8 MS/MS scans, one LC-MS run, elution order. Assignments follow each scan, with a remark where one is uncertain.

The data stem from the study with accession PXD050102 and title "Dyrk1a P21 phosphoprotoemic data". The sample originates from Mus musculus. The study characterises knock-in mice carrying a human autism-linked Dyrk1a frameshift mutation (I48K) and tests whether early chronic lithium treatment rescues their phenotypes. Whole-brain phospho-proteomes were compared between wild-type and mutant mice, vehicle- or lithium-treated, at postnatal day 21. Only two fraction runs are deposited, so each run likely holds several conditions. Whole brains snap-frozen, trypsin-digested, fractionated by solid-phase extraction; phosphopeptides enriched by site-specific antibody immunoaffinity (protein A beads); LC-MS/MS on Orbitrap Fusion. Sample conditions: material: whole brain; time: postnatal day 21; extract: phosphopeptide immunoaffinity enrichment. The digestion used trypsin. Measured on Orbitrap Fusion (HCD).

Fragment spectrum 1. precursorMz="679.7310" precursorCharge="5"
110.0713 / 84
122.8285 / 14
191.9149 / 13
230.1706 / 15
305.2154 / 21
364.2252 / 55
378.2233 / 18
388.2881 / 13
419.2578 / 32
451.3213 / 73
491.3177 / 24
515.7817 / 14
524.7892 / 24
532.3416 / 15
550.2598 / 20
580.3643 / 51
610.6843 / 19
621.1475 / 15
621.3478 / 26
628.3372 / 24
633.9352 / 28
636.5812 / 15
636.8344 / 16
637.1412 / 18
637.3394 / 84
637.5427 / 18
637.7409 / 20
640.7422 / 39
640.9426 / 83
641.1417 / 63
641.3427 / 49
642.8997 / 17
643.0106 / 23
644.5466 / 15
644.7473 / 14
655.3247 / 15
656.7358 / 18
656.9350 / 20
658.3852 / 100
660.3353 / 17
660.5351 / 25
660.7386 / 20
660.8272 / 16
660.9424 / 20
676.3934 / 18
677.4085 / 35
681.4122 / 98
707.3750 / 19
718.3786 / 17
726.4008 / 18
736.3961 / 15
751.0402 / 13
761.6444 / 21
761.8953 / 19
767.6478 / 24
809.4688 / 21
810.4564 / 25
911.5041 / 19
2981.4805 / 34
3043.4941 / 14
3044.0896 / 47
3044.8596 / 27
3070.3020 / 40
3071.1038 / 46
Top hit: (tmtpro)-NLGS(ph)PPK(tmtpro)S(ph)PTHAS(ph)PQHTQTEK(tmtpro) - toss-up; else (tmtpro)-NLGS(ph)PPK(tmtpro)S(ph)PT(ph)HASPQHTQTEK(tmtpro) - long shot; else (tmtpro)-NLGS(ph)PPK(tmtpro)S(ph)PTHASPQHT(ph)QTEK(tmtpro) - long shot
From protein: Bridge-like lipid transfer protein family member 3B (Bltp3b, A2RSJ4)
Precursor neutral mass: 3393.619 Da
Explained peaks under the best match: 451.3213 (y1+), 580.3643 (y2+), 681.4122 (y3+), 809.4688 (y4+), 419.2578 (b1+), 532.3416 (b2+), 515.7817 (y6-NH3++), 628.3372 (y8-NH3++), 658.3852 (b4-H3PO4+), 642.8997 (b7-H3PO4++), 726.4008 (b8-H3PO4++), 110.0713 (H immonium), 305.2154 (cleaved tag)

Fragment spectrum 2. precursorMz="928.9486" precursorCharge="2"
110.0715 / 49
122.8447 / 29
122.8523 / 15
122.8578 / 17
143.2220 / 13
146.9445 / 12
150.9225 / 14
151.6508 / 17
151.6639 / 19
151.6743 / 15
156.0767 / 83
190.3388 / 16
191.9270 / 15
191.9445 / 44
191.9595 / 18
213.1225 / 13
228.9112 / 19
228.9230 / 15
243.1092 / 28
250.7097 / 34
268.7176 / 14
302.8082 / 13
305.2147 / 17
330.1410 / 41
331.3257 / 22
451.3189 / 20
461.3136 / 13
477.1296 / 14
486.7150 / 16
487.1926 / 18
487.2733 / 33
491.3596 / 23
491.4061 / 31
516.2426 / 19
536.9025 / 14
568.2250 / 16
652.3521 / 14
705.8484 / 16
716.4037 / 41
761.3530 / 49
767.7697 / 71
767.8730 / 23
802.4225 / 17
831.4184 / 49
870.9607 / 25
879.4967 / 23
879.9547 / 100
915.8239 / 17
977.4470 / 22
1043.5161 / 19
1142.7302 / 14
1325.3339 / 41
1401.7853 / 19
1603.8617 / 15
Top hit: (tmtpro)-RAS(ph)DYPGPLSVSSH - near certain
Precursor mass error: +1.9 ppm
From protein: Family with sequence similarity 171, member A1 (Fam171a1, A2ATK9)
Precursor neutral mass: 1855.883 Da
Termini: one end was not made by the enzyme
Explained peaks: 156.0767 (y1+), 243.1092 (y2+), 330.1410 (y3+), 516.2426 (y5+), 1043.5161 (y10+), 461.3136 (b1+), 977.4470 (b5+), 716.4037 (b4-H3PO4+), 802.4225 (b13-H3PO4++), 879.9547 (parent-H3PO4++), 110.0715 (H immonium), 305.2147 (cleaved tag)

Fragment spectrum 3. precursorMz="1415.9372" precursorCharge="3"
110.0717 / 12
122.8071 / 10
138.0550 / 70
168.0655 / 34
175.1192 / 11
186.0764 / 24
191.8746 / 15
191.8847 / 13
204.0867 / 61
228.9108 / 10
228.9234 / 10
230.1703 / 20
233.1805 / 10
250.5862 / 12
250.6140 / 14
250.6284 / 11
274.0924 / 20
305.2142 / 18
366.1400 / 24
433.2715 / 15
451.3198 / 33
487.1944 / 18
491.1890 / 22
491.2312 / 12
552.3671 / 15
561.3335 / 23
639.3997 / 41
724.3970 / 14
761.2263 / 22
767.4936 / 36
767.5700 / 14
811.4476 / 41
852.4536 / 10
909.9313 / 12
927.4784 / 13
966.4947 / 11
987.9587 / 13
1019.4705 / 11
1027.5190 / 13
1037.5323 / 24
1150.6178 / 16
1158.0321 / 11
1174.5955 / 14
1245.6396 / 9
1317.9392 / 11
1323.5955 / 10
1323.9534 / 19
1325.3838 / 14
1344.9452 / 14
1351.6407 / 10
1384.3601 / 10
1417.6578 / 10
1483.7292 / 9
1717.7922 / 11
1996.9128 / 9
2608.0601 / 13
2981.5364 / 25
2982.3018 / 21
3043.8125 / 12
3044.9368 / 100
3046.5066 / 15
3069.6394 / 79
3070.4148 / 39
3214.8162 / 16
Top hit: (tmtpro)-QQYQNALT(ph)AC(cam)HM(ox)DSSPQS(ph)PDMEAFTDGDSTK(tmtpro) isolated at M+1 - toss-up; else (tmtpro)-QQYQNALTAC(cam)HM(ox)DSS(ph)PQS(ph)PDMEAFTDGDSTK(tmtpro) isolated at M+1 - long shot; else (tmtpro)-QQYQNALT(ph)AC(cam)HM(ox)DSS(ph)PQSPDMEAFTDGDSTK(tmtpro) isolated at M+1 - long shot; else (tmtpro)-QQYQNALTAC(cam)HM(ox)DS(ph)SPQS(ph)PDMEAFTDGDSTK(tmtpro) isolated at M+1 - long shot
From protein: Metal transporter CNNM1 (Cnnm1, Q0GA42)
Precursor neutral mass: 4244.790 Da (M+1 peak)
Explained peaks under the best match: 451.3198 (y1+), 552.3671 (y2+), 639.3997 (y3+), 811.4476 (y5+), 1027.5190 (y7+), 1174.5955 (y8+), 1245.6396 (y9+), 1717.7922 (y13+), 433.2715 (b1+), 561.3335 (b2+), 724.3970 (b3+), 852.4536 (b4+), 966.4947 (b5+), 1037.5323 (b6+), 1150.6178 (b7+), 366.1400 (int(ALT(ph))), 110.0717 (H immonium), 305.2142 (cleaved tag)

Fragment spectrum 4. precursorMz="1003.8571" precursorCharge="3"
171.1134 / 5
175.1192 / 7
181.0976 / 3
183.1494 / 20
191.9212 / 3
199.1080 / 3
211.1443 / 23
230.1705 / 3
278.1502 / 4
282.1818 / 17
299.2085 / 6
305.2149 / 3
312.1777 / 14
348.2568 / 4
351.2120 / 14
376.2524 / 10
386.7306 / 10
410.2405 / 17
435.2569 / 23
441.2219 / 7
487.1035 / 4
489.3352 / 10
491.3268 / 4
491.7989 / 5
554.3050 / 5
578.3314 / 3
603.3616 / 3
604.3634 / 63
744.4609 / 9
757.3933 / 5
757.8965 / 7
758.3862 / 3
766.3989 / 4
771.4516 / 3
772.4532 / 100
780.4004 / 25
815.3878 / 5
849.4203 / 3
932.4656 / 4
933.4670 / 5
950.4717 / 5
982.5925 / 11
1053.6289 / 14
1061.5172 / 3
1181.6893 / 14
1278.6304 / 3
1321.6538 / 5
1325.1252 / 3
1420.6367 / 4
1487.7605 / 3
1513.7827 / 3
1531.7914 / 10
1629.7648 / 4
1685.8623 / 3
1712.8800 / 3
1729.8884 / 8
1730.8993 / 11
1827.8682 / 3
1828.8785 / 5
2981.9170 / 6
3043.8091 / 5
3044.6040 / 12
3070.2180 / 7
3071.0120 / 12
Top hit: (tmtpro)-ALDPAPLAQPTPLGSVQTS(ph)PELEHR isolated at M+1 - very likely
From protein: Transmembrane protein 266 (Tmem266, Q8BZB3)
Precursor neutral mass: 3008.549 Da (M+1 peak)
Explained peaks: 175.1192 (y1+), 312.1777 (y2+), 441.2219 (y3+), 554.3050 (y4+), 780.4004 (y6+), 1629.7648 (y14+), 815.3878 (y14++), 1827.8682 (y16+), 376.2524 (b1+), 489.3352 (b2+), 604.3634 (b3+), 772.4532 (b5+), 982.5925 (b7+), 1053.6289 (b8+), 1181.6893 (b9+), 849.4203 (y7-H3PO4+), 950.4717 (y8-H3PO4+), 1321.6538 (y12-H3PO4+), 1531.7914 (y14-H3PO4+), 766.3989 (y14-H3PO4++), 1729.8884 (y16-H3PO4+), 1061.5172 (y19-H2O++), 348.2568 (a1+), 744.4609 (a5+), 171.1134 (int(LG)), 181.0976 (int(PT-H2O)), 183.1494 (int(PL-CO)), 199.1080 (int(PT)), 211.1443 (int(PL)), 282.1818 (int(APL)), 410.2405 (int(PLAQ)), 578.3314 (int(PAPLAQ)), 305.2149 (cleaved tag), 1730.8993 (y16-H3PO4+ iso1), 1828.8785 (y16+ iso1)

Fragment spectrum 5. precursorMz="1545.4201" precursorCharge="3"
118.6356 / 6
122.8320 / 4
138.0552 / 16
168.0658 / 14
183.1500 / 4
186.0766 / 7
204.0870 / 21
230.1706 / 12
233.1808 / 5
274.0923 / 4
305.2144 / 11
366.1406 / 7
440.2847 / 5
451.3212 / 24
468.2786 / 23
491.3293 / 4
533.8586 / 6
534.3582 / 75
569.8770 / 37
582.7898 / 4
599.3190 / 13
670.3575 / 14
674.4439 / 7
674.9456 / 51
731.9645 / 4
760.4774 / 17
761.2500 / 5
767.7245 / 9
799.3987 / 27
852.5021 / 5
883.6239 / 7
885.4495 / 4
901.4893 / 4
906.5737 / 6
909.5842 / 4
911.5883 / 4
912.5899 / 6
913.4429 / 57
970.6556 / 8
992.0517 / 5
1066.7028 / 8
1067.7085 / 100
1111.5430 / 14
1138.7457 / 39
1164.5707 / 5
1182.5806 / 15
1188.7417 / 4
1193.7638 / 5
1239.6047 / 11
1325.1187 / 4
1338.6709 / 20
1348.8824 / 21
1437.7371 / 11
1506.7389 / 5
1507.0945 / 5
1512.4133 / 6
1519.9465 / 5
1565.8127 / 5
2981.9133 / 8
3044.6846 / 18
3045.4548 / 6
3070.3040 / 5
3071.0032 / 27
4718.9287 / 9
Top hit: (tmtpro)-YMAENPTAGVVQEEEEDNLEYDS(ph)DGNPIAPSK(tmtpro)K(tmtpro) isolated at M+2 - very likely; else (tmtpro)-YMAENPTAGVVQEEEEDN(deam)LEYDS(ph)DGNPIAPSK(tmtpro)K(tmtpro) isolated at M+1 - long shot
From protein: ATP-dependent RNA helicase DDX42 (Ddx42, Q810A7)
Precursor neutral mass: 4633.238 Da (M+2 peak)
Explained peaks under the best match: 451.3212 (y1+), 883.6239 (y2+), 970.6556 (y3+), 1067.7085 (y4+), 534.3582 (y4++), 1138.7457 (y5+), 569.8770 (y5++), 1348.8824 (y7+), 674.9456 (y7++), 731.9645 (y8++), 1519.9465 (y9+), 760.4774 (y9++), 901.4893 (y11++), 468.2786 (b1+), 599.3190 (b2+), 670.3575 (b3+), 799.3987 (b4+), 913.4429 (b5+), 1111.5430 (b7+), 1182.5806 (b8+), 1239.6047 (b9+), 1338.6709 (b10+), 1437.7371 (b11+), 852.5021 (y11-H3PO4++), 1164.5707 (b8-H2O+), 440.2847 (a1+), 885.4495 (a5+), 305.2144 (cleaved tag)

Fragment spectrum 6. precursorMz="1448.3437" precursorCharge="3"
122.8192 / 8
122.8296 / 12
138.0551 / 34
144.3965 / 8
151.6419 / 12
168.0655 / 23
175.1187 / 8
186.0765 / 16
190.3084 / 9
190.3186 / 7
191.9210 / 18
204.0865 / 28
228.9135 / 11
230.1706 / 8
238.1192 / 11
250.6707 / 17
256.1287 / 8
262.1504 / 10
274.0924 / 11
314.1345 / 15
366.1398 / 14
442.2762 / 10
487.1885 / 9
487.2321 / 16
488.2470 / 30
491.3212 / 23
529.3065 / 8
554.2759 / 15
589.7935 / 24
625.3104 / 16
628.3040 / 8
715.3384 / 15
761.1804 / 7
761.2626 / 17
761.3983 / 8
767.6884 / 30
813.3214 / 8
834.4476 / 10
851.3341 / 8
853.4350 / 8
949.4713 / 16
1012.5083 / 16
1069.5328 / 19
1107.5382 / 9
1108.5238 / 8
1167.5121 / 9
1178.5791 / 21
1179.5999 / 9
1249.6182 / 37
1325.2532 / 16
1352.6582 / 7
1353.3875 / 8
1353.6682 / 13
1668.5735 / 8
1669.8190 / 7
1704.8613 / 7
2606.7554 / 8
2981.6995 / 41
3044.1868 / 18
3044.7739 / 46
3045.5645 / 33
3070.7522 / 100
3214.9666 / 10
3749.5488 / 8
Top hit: (tmtpro)-HSSFADTGAAPSALSPES(ph)PVLATSPEPWGPSLSAS(ph)PESR isolated at M+1 - toss-up; else (tmtpro)-HSSFADTGAAPSALSPESPVLATS(ph)PEPWGPSLSAS(ph)PESR isolated at M+1 - long shot; else (tmtpro)-HSSFADTGAAPSALSPESPVLAT(ph)SPEPWGPSLSAS(ph)PESR isolated at M+1 - long shot
From protein: Chromosome alignment-maintaining phosphoprotein 1 (Champ1, Q8K327)
Precursor neutral mass: 4342.009 Da (M+1 peak)
Explained peaks under the best match: 175.1187 (y1+), 262.1504 (y2+), 488.2470 (y4+), 813.3214 (y7+), 1167.5121 (y11+), 442.2762 (b1+), 529.3065 (b2+), 834.4476 (b5+), 949.4713 (b6+), 1107.5382 (b8+), 554.2759 (b8++), 1178.5791 (b9+), 589.7935 (b9++), 1249.6182 (b10+), 625.3104 (b10++), 1704.8613 (b15+), 628.3040 (y6-H3PO4+), 715.3384 (y7-H3PO4+), 1012.5083 (y10-H3PO4+), 1069.5328 (y11-H3PO4+), 1352.6582 (y13-H3PO4+), 238.1192 (int(APS-H2O)), 256.1287 (int(APS)), 314.1345 (int(SPE)), 1353.6682 (y13-H3PO4+ iso1)

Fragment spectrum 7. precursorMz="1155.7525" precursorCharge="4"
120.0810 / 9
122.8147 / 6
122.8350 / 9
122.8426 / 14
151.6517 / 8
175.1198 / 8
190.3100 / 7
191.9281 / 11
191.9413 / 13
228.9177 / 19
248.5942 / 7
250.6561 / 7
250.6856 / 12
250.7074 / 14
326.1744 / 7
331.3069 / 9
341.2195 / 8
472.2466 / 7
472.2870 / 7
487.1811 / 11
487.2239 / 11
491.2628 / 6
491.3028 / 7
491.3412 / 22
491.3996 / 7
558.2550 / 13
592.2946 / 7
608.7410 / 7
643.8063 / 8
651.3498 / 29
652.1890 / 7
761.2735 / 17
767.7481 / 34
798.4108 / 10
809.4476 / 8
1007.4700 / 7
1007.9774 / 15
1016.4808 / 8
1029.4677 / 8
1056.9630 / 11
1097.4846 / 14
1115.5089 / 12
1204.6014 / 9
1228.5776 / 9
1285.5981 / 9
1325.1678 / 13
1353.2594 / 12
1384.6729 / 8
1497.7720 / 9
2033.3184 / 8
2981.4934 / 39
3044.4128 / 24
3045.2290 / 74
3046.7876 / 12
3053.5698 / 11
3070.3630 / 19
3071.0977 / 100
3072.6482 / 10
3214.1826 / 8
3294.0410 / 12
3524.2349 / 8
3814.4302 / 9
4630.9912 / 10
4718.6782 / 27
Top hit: (tmtpro)-SMQFDDSIGVLQANS(ph)QGFT(ph)PPGMDRSSPDNS(ph)PVHGMLR - toss-up; else (tmtpro)-SMQFDDSIGVLQANSQGFT(ph)PPGMDRSS(ph)PDNS(ph)PVHGMLR - long shot; else (tmtpro)-SMQFDDSIGVLQANSQGFTPPGMDRS(ph)S(ph)PDNS(ph)PVHGMLR - long shot; else (tmtpro)-SMQFDDSIGVLQANS(ph)QGFTPPGMDRSS(ph)PDNS(ph)PVHGMLR - long shot
Precursor neutral mass: 4618.981 Da
Explained peaks under the best match: 175.1198 (y1+), 809.4476 (y7+), 651.3498 (b3+), 798.4108 (b4+), 1115.5089 (b7+), 1228.5776 (b8+), 1285.5981 (b9+), 1384.6729 (b10+), 1497.7720 (b11+), 1204.6014 (y11-H3PO4+), 1016.4808 (y19-H3PO4++), 1056.9630 (y19-NH3++), 1097.4846 (b7-H2O+), 120.0810 (F immonium)

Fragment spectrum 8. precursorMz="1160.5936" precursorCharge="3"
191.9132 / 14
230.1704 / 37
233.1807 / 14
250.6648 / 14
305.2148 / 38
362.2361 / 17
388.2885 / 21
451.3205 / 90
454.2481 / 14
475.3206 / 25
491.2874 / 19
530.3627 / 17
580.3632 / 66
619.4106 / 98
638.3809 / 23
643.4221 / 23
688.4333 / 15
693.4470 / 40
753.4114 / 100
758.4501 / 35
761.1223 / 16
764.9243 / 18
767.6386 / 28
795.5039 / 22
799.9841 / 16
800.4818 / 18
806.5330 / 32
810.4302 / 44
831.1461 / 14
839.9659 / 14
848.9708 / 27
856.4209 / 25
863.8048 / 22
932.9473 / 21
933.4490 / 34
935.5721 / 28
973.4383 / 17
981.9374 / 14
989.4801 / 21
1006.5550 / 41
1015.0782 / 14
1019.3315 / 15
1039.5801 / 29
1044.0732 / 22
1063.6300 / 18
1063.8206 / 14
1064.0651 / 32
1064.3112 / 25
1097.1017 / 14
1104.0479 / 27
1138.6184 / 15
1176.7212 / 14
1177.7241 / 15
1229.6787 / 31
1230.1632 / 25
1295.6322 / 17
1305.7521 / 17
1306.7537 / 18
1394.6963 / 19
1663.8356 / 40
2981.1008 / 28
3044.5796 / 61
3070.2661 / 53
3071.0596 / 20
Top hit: (tmtpro)-RLSN(deam)GSIDS(ph)TDDTSQIVELQELLEK(tmtpro) - very likely
Precursor mass error: +0.4 ppm
From protein: Liprin-alpha-2 (Ppfia2, Q8BSS9)
Precursor neutral mass: 3478.759 Da
Explained peaks: 451.3205 (y1+), 580.3632 (y2+), 693.4470 (y3+), 806.5330 (y4+), 935.5721 (y5+), 1063.6300 (y6+), 1176.7212 (y7+), 1305.7521 (y8+), 981.9374 (b15++), 643.4221 (b3-H2O+), 758.4501 (b4-H2O+), 932.9473 (b15-H3PO4++), 989.4801 (b16-H3PO4++), 305.2148 (cleaved tag), 933.4490 (b15-H3PO4++ iso1), 1177.7241 (y7+ iso1), 1306.7537 (y8+ iso1)